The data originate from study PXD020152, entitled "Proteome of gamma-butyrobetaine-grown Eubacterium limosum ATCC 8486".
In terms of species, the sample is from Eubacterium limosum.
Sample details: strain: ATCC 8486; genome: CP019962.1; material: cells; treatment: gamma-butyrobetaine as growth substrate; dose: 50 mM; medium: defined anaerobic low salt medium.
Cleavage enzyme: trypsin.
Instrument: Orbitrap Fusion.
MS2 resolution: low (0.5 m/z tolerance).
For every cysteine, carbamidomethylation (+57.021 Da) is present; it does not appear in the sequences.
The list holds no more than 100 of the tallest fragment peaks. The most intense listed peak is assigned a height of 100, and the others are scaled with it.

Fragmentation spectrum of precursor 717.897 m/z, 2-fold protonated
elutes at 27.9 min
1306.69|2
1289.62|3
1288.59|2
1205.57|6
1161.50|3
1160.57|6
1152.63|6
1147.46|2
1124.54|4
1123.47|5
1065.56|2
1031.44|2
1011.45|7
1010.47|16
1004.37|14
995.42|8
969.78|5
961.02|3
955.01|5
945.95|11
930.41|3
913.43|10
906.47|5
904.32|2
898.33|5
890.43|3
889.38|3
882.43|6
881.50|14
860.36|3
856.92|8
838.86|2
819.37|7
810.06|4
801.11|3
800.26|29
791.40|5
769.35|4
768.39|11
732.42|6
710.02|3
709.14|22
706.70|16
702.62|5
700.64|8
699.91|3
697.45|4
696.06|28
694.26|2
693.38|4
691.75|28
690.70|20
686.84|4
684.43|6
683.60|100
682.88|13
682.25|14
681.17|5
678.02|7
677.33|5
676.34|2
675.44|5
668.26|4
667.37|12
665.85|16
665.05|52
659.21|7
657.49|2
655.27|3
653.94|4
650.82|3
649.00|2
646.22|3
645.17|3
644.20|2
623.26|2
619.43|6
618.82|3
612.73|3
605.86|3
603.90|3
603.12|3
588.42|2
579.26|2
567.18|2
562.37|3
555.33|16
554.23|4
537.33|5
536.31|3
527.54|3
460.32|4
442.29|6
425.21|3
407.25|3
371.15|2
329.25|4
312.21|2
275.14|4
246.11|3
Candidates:
- TPLLELSNYEKK (very likely)
Modified residues: none
Elemental formula: C65H107N15O21
Calculated mass: 1433.7766 Da
Matched intensity: 17%
Bonds covered: 8 of 11
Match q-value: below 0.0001
Observed mass: 1433.779 Da
Interpreted peaks: 275.14 -> y2, 567.18 -> y4, 768.39 -> y6, 881.50 -> y7, 1010.47 -> y8, 312.21 -> b3, 425.21 -> b4, 554.23 -> b5, 667.37 -> b6, 1031.44 -> b9, 1160.57 -> b10, 1288.59 -> b11, 407.25 -> b4-H2O, 536.31 -> b5-H2O, 709.14 -> prec-H2O(2+), 668.26 -> b6 13C, 769.35 -> y6 13C, 882.43 -> y7 13C, 1011.45 -> y8 13C, 1161.50 -> b10 13C